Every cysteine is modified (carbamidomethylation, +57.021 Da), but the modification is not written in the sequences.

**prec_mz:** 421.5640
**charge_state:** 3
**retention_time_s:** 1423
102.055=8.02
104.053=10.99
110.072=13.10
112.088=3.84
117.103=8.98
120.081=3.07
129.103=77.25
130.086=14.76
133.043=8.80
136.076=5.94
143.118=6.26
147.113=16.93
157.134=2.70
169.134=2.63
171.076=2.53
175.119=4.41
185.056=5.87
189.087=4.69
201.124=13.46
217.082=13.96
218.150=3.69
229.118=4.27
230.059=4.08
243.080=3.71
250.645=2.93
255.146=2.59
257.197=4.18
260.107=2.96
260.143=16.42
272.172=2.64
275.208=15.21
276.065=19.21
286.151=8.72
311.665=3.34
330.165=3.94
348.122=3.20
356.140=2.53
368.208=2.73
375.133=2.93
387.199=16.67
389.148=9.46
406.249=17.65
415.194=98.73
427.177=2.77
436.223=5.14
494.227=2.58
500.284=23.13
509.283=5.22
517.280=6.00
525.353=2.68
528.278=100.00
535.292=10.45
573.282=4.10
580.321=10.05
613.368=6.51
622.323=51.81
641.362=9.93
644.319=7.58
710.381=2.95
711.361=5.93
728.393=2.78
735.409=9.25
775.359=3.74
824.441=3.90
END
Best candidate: REEILSEMKK, 99%
Mods: none | Chemical formula: C53H95N15O18S | Mass error: +0.1 ppm | Matched intensity: 77% | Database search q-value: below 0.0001 | Residues whose order the peaks leave open: R1-E2
Ions assigned: 147.113 [y1], 275.208 [y2], 406.249 [y3], 535.292 [y4], 622.323 [y5], 311.665 [y5²⁺], 735.409 [y6], 368.208 [y6²⁺], 286.151 [b2], 415.194 [b3], 528.278 [b4], 641.362 [b5], 728.393 [b6], 129.103 [y1-H2O], 130.086 [y1-NH3], 257.197 [y2-H2O], 517.280 [y4-H2O], 710.381 [b6-H2O], 711.361 [b6-NH3], 387.199 [a3], 500.284 [a4], 613.368 [a5], 189.087 [internal-SE-CO], 201.124 [internal-LS], 217.082 [internal-SE], 260.143 [internal-MK], 330.165 [internal-LSE], 348.122 [internal-SEM], 102.055 [E immonium], 104.053 [M immonium], 112.088 [R-NH3 immonium]
Probable co-eluting peptide: VCDLMAHM(ox)AAK, 3+, precursor 421.53. Ions: 218.150 [y2], 260.107 [b2], 375.133 [b3], 436.223 [y4], 573.282 [y5], 644.319 [y6], 775.359 [y7]

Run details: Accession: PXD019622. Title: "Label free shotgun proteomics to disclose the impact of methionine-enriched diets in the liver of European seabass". Species of origin: Dicentrarchus labrax. European seabass juveniles were fed plant-based diets with four dietary methionine levels (0.77%, 1%, 1.36% and 1.66% w/w; 1% is the reference diet) for 85 days in triplicate tanks. Liver proteomes of three fish per tank (nine per diet) were compared by label-free shotgun proteomics to assess the hepatic response to methionine supplementation. The sample: material: liver; time: 85 days of feeding. The peptides result from digestion with trypsin. MS instrument: Q Exactive.